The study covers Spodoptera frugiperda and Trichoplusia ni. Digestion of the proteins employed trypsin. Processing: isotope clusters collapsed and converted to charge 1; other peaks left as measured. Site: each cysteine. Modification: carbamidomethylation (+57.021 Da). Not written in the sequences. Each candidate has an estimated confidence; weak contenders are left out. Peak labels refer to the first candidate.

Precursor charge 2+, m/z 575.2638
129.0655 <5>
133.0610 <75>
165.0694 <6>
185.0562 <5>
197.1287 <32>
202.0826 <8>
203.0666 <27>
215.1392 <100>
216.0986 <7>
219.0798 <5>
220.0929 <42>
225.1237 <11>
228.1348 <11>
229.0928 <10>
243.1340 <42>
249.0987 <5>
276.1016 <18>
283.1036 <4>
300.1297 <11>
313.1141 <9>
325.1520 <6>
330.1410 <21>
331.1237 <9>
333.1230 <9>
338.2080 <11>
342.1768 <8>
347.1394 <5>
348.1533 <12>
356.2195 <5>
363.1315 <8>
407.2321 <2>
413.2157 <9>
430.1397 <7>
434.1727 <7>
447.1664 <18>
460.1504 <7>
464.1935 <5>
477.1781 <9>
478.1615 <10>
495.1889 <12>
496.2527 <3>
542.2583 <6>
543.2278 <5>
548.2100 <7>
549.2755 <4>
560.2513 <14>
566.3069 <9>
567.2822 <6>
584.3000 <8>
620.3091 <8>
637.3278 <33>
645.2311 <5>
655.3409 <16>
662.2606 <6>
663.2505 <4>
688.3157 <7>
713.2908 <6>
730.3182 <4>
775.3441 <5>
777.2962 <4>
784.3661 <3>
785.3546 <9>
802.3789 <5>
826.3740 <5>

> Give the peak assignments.
  133.0610 y1 +N
  220.0929 y2 +S
  348.1533 y3 +Q
  495.1889 y4 +M(+15.99)
  243.1340 b2 +EI
  356.2195 b3 +L
  584.3000 b5 +NN
  655.3409 b6 +A
  802.3789 b7 +M(+15.99)
  202.0826 y2-H2O
  203.0666 y2-NH3
  330.1410 y3-H2O
  331.1237 y3-NH3
  477.1781 y4-H2O
  478.1615 y4-NH3
  548.2100 y5-H2O
  662.2606 y6-H2O
  225.1237 b2-H2O
  338.2080 b3-H2O
  567.2822 b5-NH3
  637.3278 b6-H2O
  784.3661 b7-H2O
  785.3546 b7-NH3
  215.1392 a2
  216.0986 internal-QS
  219.0798 internal-AM(+15.99)
  228.1348 internal-LN
  229.0928 internal-NN
  276.1016 internal-M(+15.99)Q
  300.1297 internal-NNA
  333.1230 internal-NAM(+15.99)
  342.1768 internal-LNN
  347.1394 internal-AM(+15.99)Q
  363.1315 internal-M(+15.99)QS
  413.2157 internal-LNNA
  434.1727 internal-AM(+15.99)QS
  447.1664 internal-NNAM(+15.99)

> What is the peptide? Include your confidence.
- EILNNAM(+15.99)QSN (prob. 0.99)